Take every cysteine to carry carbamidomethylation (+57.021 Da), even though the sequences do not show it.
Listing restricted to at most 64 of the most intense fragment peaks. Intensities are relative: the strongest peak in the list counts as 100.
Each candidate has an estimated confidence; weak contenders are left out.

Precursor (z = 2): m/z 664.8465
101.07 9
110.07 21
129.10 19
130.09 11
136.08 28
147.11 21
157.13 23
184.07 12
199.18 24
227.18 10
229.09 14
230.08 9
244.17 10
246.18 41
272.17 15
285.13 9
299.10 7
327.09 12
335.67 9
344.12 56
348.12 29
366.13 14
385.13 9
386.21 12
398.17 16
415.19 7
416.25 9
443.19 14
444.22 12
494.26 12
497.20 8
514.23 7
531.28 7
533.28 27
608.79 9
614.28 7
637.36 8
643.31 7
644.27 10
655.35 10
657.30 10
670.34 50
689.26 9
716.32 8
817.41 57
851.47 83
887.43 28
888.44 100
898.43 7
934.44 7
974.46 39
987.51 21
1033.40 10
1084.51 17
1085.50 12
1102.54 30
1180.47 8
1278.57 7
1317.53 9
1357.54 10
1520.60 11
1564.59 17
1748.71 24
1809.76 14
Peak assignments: y(1) at 147.11; y(2) at 244.17; y(4) at 416.25; y(5) at 531.28; y(8) at 887.43; y(8)++ at 444.22; y(9) at 974.46; b(2) at 227.18; y(1)-H2O at 129.10; y(1)-NH3 at 130.09; y(10)-H2O at 1084.51; y(10)-NH3 at 1085.50; a(2) at 199.18; immonium Q at 101.07
Top hit: LLQSPCVDTAPK
Match confidence: 99%
Monoisotopic mass: 1327.6806 Da; Cleavages seen: 7 of 11; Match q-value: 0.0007; Neutral mass: 1327.678 Da
Probable co-eluting peptide: AISCHFASADCHYIDVK/3 at m/z 665.30, with y(2) at 246.18; y(5) at 637.36; b(6) at 716.32; y(7) at 934.44; b(12) at 1357.54; b(13) at 1520.60; b(15) at 1748.71; y(15) at 1809.76

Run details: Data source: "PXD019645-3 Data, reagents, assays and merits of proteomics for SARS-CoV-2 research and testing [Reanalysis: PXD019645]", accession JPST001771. Sample conditions: material: cells. Enzyme: trypsin. MS used: Orbitrap Fusion Lumos.